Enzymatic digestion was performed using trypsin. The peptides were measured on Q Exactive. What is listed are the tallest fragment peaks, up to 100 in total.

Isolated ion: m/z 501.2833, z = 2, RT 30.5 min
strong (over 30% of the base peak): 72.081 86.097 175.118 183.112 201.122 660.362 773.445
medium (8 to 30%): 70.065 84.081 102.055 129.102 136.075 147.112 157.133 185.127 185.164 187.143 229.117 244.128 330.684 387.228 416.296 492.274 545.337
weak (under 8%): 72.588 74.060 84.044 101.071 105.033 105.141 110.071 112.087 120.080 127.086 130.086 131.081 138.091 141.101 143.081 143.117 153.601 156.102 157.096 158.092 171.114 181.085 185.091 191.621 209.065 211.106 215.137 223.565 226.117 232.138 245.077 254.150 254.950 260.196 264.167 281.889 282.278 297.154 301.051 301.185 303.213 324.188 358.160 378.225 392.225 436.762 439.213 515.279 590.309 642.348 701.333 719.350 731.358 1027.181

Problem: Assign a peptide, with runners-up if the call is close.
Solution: EVLDELKR
Reliability: very high

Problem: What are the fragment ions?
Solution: 72.081 = immonium V | 84.044 = immonium E-H2O | 84.081 = immonium K-NH3 | 86.097 = immonium L/I | 102.055 = a1 | 112.087 = immonium R-NH3 | 158.092 = y1-NH3 | 175.118 = y1 | 201.122 = a2 | 211.106 = b2-H2O | 229.117 = b2 | 245.077 = int. DE | 264.167 = y4-H2O^2 | 303.213 = y2 | 324.188 = b3-H2O | 330.684 = y5^2 | 358.160 = int. LDE | 378.225 = y6-H2O^2 | 387.228 = y6^2 | 416.296 = y3 | 436.762 = y7^2 | 439.213 = b4-H2O | 492.274 = parent-H2O^2 | 545.337 = y4 | 642.348 = y5-H2O | 660.362 = y5 | 773.445 = y6